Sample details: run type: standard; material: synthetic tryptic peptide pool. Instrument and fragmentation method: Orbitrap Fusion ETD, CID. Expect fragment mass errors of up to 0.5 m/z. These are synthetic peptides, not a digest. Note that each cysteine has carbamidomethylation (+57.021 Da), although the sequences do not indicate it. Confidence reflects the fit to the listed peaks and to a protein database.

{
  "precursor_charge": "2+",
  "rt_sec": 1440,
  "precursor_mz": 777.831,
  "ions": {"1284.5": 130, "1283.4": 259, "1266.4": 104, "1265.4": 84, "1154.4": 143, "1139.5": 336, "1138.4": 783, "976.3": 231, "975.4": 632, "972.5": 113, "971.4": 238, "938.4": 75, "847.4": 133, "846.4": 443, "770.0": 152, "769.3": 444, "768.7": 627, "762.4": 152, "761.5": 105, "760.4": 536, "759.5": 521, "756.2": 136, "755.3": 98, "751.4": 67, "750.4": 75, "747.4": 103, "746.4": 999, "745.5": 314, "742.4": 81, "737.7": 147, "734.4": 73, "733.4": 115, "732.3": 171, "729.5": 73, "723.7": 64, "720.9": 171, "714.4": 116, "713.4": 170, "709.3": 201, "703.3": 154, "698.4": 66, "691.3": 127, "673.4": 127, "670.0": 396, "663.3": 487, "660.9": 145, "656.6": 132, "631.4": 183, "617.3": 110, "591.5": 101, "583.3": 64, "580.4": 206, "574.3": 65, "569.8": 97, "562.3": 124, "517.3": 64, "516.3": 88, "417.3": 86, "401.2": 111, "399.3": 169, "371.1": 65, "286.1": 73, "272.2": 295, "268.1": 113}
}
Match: DTSLYENDTDEPR (0.99)
PTMs: none
Calculated mass: 1553.6482 Da
Share of listed intensity explained: 46%
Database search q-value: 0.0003
Peptide ends: one end was not made by the enzyme
Stretches of unproven order: D1-T2, S3-L4, P12-R13
Interpreted peaks:
y2 272.2
y3 401.2
y4 516.3
y5 617.3
y6 732.3
y7 846.4
y8 975.4
y9 1138.4
y9²⁺ 569.8
y11²⁺ 670.0
b4 417.3
b5 580.4
b6 709.3
b8 938.4
b10 1154.4
b11 1283.4
b3-H2O 286.1
b5-H2O 562.3
b6-H2O 691.3
b11-H2O 1265.4
b11-NH3 1266.4
precursor-H2O²⁺ 768.7
y7 13C 847.4
y8 13C 976.3
y9 13C 1139.5
b11 13C 1284.5